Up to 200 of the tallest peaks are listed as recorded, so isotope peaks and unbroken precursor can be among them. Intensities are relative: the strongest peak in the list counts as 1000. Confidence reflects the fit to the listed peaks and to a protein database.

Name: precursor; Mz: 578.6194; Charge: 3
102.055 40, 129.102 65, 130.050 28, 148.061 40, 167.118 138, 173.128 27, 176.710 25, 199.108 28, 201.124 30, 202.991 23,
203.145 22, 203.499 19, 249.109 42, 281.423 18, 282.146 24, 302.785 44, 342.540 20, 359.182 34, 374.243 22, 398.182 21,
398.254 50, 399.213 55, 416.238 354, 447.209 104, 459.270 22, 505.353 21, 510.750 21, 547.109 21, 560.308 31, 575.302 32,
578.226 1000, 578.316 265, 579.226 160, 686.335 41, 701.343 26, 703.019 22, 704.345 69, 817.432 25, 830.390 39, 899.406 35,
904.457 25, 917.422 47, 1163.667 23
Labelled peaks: y1 (148.061); y2 (249.109); y4 (447.209); y5 (575.302); y6 (704.345); y7 (817.432); y8 (904.457); b6 (701.343); b7 (830.390); b8 (917.422); y1-H2O (130.050); y6-H2O (686.335); b8-H2O (899.406); E immonium (102.055)
Peptide matches:
1. KLQDSEESIEKPTTE - 99%
Modified residues: none; Chemical formula: C72H120N18O31; Calculated monoisotopic mass: 1732.8367 Da; Order not shown by the fragments: K1-E6, P12-T13

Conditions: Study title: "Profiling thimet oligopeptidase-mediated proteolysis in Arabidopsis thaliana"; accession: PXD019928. Taxonomy: Arabidopsis thaliana. Recorded for this sample: strain: Col-0; material: leaf (rosette); time: 6 weeks; extract: TCA/acetone extract, SCX peptide enrichment. Enzyme used for proteolysis: trypsin. Recorded on Q Exactive HF-X.